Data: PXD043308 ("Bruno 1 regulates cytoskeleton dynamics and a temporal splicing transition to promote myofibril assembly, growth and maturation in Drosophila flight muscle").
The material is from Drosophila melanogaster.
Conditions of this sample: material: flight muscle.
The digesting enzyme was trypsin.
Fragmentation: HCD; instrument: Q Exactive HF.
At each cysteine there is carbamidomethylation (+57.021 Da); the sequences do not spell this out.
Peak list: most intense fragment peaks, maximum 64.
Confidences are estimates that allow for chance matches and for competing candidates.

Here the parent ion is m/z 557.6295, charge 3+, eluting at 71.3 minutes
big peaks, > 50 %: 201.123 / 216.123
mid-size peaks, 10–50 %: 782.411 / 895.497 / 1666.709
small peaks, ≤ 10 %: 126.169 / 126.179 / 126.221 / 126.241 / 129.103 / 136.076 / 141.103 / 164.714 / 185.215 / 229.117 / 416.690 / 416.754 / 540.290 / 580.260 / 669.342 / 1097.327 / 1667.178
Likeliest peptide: DLGVDYILLEDLHR (90%)
Modified residues: none; Chemical formula: C75H119N19O24; Monoisotopic mass: 1669.8675 Da; Error: -0.5 ppm; Matched intensity: 40%; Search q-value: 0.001; Order not shown by the fragments: D1-L2, G3-I7, D11-R14
Matched peaks:
m/z 136.076: imm(Y)
m/z 201.123: a2
m/z 229.117: b2
m/z 540.290: y4
m/z 669.342: y5
m/z 782.411: y6
m/z 895.497: y7